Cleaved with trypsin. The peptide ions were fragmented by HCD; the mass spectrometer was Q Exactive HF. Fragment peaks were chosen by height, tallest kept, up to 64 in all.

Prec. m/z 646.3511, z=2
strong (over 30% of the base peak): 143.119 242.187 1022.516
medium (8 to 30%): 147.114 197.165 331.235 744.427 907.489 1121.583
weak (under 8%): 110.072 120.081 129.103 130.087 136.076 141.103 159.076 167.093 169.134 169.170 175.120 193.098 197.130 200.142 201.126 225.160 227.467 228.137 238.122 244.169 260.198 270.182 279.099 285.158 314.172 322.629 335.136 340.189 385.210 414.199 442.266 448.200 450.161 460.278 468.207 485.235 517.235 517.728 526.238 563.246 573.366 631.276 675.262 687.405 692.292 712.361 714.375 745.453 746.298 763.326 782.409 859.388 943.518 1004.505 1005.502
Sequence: (cam)-LVDYGNLEALK
How sure: 0.80
Also possible: none of these (confidence 0.20)
Precursor neutral mass: 1290.688 Da
Annotated peaks: y1-H2O (129.103), y1-NH3 (130.087), immonium Y (136.076), a1 (143.119), y1 (147.114), int. NL-CO (200.142), int. NL (228.137), a2 (242.187), y2 (260.198), b2 (270.182), int. DY (279.099), int. GNL (285.158), int. LEA (314.172), y3 (331.235), int. YGN (335.136), b3 (385.210), int. GNLE (414.199), y4-H2O (442.266), int. DYGN (450.161), y4 (460.278), y5 (573.366), y6 (687.405), y7 (744.427), y8 (907.489), y9-H2O (1004.505), y9 (1022.516), y10 (1121.583)